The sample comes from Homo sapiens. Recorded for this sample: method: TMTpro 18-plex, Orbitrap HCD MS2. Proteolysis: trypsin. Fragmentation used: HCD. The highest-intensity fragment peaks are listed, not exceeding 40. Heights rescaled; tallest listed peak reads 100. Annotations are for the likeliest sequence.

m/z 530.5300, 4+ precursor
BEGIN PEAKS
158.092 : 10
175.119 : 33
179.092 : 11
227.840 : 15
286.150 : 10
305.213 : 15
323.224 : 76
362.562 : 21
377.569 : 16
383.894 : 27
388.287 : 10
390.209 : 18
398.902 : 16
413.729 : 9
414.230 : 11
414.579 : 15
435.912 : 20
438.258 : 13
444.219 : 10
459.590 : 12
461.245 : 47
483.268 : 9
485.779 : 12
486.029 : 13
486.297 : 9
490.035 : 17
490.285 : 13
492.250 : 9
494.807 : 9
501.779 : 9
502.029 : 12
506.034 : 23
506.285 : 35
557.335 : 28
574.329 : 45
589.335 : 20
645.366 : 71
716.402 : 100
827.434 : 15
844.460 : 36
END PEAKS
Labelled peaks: 175.119 -> y1 +R, 390.209 -> y3 +SQ, 461.245 -> y4 +A, 574.329 -> y5 +I, 645.366 -> y6 +A, 716.402 -> y7 +A, 844.460 -> y8 +Q, 486.297 -> b3^2+ +(+304.21)-K(+304.21)SM(+15.99), 492.250 -> b7^3+, 158.092 -> y1-NH3, 286.150 -> y2-NH3, 444.219 -> y4-NH3, 827.434 -> y8-NH3, 413.729 -> y8-H2O^2+, 589.335 -> b5-H3PO4^2+, 506.034 -> precursor-H3PO4^4+, 305.213 -> whole tag, 506.285 -> precursor-H3PO4^4+ isotope
Leading candidate: (+304.21)-K(+304.21)SM(+15.99)S(+79.97)HQAAIASQR - probable; or (+304.21)-K(+304.21)S(+79.97)M(+15.99)SHQAAIASQR - outside chance
The peaks do not settle the modification site.
Formula: C73[13C]14H150N23[15N]4O29PS
Theoretical neutral mass: 2118.0902 Da
Error: +0.3 ppm
Share of listed intensity explained: 57%
Bonds covered: 8 of 12
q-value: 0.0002
Protein match: Vacuolar protein sorting-associated protein 26B (VPS26B, Q4G0F5)
Residues: 301-313
Protein's organism: Homo sapiens
Order taken from the database: K1-M3, S4-H5, S11-Q12